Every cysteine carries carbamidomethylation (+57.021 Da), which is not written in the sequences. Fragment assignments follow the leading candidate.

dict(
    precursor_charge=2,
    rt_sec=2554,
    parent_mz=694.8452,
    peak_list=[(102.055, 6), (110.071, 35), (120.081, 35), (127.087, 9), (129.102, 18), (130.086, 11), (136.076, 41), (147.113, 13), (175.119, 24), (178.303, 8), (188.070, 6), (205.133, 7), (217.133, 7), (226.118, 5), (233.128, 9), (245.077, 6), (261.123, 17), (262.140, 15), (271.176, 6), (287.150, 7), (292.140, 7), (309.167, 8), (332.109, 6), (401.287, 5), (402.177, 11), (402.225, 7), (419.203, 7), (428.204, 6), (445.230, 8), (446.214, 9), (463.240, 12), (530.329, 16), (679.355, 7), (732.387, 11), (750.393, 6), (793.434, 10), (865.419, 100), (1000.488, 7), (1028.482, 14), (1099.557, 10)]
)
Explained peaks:
147.113 → y1
262.140 → y2
419.203 → b3
679.355 → b5
750.393 → b6
865.419 → b7
1028.482 → b8
129.102 → y1-H2O
130.086 → y1-NH3
287.150 → b2-NH3
402.177 → b3-NH3
732.387 → b6-H2O
1000.488 → a8
120.081 → imm. F
136.076 → imm. Y
Assignment: FRDIFADYVDK
Assignment confidence: 99%
Alternative assignments: none
Monoisotopic mass: 1387.6772 Da; Mass error: -1.0 ppm; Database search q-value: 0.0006; Protein's organism: Scylla paramamosain; Order not fixed by the main ion series: F1-D3, I4-F5

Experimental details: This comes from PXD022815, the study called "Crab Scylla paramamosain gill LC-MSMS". Source organism: Scylla paramamosain. Protein digestion was performed with trypsin. The peptide ions were fragmented by HCD; the mass spectrometer was Orbitrap Fusion Lumos.